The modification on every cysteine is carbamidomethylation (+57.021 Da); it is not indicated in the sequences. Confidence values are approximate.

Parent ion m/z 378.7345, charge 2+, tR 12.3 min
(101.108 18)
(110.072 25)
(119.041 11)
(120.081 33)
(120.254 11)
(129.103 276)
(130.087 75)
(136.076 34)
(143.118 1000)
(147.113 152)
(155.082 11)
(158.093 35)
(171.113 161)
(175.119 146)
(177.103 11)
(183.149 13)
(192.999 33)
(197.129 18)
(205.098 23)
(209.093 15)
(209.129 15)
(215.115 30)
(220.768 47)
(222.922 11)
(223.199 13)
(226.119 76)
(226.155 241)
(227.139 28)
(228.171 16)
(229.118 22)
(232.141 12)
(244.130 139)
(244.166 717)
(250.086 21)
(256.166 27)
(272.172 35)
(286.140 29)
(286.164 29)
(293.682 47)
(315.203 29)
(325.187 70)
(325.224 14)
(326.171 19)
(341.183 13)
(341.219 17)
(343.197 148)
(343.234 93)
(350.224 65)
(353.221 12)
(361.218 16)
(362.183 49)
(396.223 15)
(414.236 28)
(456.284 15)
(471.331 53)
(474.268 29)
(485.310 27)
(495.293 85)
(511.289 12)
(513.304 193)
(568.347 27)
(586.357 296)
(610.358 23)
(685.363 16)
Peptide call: KDVVAPK
Estimated confidence: firm
Modified residues: none
Elemental formula: C34H61N9O10
Monoisotopic mass: 755.4541 Da
Error: +0.4 ppm
Share of listed intensity explained: 46%
Bonds covered: 5 of 6
Protein's organism: Homo sapiens
Residues whose order the peaks leave open: K1-D2
Assignments:
101.108  a1
129.103  y1-H2O
130.087  y1-NH3
147.113  y1
226.119  b2-H2O
226.155  y2-H2O
227.139  y2-NH3
244.130  b2
244.166  y2
315.203  y3
325.187  b3-H2O
326.171  b3-NH3
343.197  b3
485.310  a5
495.293  b5-H2O
513.304  b5
610.358  b6

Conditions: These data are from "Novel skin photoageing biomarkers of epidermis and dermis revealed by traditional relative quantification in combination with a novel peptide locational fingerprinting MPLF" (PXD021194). Sample source (organism): Homo sapiens. The sample was digested using trypsin. The instrument was Q Exactive.